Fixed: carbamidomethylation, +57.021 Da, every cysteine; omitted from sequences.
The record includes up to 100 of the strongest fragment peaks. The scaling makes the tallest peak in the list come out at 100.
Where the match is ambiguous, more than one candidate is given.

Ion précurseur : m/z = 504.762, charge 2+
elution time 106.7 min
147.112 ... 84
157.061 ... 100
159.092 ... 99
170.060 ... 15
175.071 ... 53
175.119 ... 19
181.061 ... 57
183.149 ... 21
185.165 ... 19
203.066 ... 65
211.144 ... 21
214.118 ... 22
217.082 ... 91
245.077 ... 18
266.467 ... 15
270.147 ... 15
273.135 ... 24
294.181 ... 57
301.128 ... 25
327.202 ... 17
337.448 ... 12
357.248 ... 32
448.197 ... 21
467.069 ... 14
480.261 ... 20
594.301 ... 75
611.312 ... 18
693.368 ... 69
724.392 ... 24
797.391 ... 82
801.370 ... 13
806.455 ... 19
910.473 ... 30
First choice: SDLVNWFK (confidence 0.99)
Calculated monoisotopic mass: 1007.5076 Da
Share of listed intensity explained: 51%
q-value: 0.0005
Protein: Nardilysin (NRDC, O43847)
Protein positions: 1066-1073
Protein's organism: Homo sapiens
Order taken from the database: S1-D2
Explained peaks: 147.112: y1, 294.181: y2, 480.261: y3, 594.301: y4, 693.368: y5, 806.455: y6, 203.066: b2, 175.071: a2, 214.118: int VN, 273.135: int NW-CO, 301.128: int NW, 327.202: int LVN, 448.197: int NWF, 159.092: imm W

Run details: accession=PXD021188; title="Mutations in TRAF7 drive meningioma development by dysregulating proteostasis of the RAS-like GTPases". The sample analysed here came from Homo sapiens. Tryptic digests of meningeal cells; about 3 µg peptides on an Ultimate 3000 RSLCnano with in-house C18 column and 140 min gradient, coupled to a Q Exactive HF; data-dependent top-16 acquisition, positive mode, HCD. Recorded for this sample: material: primary meningeal cells; extract: tryptic digest, total proteome. The protease used was trypsin. Note that the instrument was Q Exactive HF.